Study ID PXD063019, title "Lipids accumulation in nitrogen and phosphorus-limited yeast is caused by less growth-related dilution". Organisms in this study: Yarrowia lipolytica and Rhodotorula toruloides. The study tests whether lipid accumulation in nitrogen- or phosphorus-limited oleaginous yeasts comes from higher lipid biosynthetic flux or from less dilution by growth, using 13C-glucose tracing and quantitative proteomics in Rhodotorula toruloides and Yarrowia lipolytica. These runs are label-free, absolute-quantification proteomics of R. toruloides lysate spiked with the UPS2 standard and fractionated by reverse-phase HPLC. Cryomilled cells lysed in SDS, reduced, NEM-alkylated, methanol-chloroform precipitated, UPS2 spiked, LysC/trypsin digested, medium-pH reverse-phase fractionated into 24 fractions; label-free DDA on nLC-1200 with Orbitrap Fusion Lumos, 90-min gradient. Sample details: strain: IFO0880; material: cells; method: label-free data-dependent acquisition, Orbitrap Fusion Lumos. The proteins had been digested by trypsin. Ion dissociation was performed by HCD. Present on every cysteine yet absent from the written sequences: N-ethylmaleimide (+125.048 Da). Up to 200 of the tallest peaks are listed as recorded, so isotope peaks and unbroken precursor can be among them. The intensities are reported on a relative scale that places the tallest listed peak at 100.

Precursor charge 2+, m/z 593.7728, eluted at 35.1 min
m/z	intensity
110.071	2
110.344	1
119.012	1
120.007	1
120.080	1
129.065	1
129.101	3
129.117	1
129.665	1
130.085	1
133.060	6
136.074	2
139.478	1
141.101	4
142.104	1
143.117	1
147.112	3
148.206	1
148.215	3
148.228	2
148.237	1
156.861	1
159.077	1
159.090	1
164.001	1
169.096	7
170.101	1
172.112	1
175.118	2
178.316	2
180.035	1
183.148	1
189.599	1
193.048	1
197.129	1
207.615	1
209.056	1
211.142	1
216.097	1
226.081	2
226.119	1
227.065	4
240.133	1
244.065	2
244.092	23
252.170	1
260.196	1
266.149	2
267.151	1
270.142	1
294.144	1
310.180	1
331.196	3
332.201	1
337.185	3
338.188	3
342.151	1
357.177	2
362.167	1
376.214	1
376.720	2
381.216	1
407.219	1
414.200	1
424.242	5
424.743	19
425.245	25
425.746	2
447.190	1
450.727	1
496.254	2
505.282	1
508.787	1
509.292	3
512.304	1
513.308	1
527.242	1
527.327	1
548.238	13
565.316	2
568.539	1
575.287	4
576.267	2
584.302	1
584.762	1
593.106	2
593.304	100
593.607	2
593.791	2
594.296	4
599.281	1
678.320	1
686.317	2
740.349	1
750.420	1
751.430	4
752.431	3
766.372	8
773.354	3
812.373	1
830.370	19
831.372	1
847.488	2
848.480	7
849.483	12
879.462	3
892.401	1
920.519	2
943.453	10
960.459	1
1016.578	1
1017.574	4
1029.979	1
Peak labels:
147.112  y1 +K
310.180  y2 +Y
381.216  y3 +A
599.281  y5 +AM[+15.9949]
686.317  y6 +S
773.354  y7 +S
830.370  y8 +G
943.453  y9 +I
244.092  b2 +DQ
357.177  b3 +I
414.200  b4 +G
129.101  y1-H2O
130.085  y1-NH3
766.372  y8-CH4SO
812.373  y8-H2O
879.462  y9-CH4SO
226.081  b2-H2O
227.065  b2-NH3
216.097  a2
584.762  parent-H2O(2+)
136.074  imm Y
831.372  y8+i
Top hit: DQIGSSAM[+15.9949]AYK - 99%
Mods: oxidation on M8 | Elemental formula: C49H79N13O19S | Theoretical neutral mass: 1185.5336 Da | Precursor mass error: -2.1 ppm | Intensity explained: 23% | Bonds covered: 8 of 10